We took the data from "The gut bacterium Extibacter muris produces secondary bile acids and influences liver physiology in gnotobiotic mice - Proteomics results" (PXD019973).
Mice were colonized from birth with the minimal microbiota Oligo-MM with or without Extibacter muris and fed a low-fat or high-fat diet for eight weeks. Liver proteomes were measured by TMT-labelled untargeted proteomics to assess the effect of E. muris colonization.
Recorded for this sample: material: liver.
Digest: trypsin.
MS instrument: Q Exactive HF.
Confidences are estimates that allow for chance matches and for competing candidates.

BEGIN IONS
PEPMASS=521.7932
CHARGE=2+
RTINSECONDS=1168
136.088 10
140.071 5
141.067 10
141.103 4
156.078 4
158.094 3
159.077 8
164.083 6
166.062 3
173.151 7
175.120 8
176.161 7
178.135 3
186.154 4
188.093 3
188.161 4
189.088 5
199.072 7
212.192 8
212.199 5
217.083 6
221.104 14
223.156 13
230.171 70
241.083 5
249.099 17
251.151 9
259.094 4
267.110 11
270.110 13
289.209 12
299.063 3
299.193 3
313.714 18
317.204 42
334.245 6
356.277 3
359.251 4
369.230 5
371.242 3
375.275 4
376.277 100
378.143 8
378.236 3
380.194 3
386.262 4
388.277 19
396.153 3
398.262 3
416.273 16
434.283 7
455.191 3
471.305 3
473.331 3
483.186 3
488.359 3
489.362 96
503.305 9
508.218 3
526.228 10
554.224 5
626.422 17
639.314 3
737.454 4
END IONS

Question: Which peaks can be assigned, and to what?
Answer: {"376.277": "y1+", "489.362": "y2+", "259.094": "b2+", "483.186": "b4+", "554.224": "b5+", "359.251": "y1-NH3+", "241.083": "b2-H2O+", "455.191": "a4+", "526.228": "a5+", "230.171": "cleaved tag"}

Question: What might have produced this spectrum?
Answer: (ac)-DTSHAIK(tmt)
Chance of being right: 0.90